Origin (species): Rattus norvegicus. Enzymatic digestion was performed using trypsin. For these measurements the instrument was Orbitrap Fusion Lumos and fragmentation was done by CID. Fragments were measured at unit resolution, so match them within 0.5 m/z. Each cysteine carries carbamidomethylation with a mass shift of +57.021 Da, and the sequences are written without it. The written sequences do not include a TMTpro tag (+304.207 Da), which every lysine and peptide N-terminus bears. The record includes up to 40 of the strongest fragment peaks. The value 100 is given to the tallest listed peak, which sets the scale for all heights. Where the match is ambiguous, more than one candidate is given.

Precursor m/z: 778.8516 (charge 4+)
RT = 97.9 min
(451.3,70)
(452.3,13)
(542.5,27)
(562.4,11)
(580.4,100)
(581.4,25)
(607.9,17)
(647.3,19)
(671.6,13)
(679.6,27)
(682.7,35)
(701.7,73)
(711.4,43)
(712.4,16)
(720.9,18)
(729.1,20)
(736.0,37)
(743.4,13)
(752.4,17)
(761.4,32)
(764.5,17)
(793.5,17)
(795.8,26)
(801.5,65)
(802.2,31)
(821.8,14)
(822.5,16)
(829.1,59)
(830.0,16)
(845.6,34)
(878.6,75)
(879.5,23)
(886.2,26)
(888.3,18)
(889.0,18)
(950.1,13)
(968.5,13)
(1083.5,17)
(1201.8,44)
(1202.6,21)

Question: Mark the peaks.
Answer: 451.3 is y(1), 580.4 is y(2), 711.4 is y(3), 679.6 is y(9)^2, 729.1 is y(10)^2, 821.8 is y(12)^2, 886.2 is y(13)^2, 950.1 is y(14)^2, 752.4 is b(4), 968.5 is b(6), 1083.5 is b(7), 607.9 is b(8)^2, 793.5 is b(11)^2, 829.1 is b(12)^2, 878.6 is b(13)^2, 1201.8 is b(19)^2, 562.4 is y(2)-H2O, 764.5 is y(11)^2 or y(4)-H2O, 452.3 is y(1) M+1, 581.4 is y(2) M+1, 712.4 is y(3) M+1

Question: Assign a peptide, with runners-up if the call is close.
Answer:
#1 NADM(ox)SEDMQQDAVDCATQAMEK	98%

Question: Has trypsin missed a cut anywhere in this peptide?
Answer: No.